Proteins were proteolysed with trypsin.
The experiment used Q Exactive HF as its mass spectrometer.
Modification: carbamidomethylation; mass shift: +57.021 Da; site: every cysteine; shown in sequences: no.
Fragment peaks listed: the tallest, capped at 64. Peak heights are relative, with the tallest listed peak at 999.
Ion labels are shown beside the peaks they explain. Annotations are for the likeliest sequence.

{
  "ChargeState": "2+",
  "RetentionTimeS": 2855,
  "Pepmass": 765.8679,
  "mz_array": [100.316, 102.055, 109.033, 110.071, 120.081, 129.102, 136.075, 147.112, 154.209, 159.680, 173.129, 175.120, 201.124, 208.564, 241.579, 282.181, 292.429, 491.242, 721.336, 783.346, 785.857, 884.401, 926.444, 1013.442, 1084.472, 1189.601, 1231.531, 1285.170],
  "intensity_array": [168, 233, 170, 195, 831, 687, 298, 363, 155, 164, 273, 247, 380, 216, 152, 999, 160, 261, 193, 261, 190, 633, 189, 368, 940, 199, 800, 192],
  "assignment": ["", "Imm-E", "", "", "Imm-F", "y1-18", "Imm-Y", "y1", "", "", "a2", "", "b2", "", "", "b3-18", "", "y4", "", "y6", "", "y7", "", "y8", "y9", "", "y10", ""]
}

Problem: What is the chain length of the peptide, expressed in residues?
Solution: Peptide length = 13 residues.

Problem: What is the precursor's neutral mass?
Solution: 1529.721 Da, from (m/z − 1.00728) × 2.

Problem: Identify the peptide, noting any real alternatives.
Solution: LSVFAETYENETK (high)

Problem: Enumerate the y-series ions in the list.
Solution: y1, y4, y6, y7, y8, y9 and y10.

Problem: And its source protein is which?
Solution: Dysferlin (DYSF, O75923), residues 875 to 887.

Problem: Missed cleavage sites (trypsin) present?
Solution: Missed sites: 0.

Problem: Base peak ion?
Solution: m/z 282.181 is due to b3-18, that is, the first 3 residues (LSV), charge 1+ after loss of water.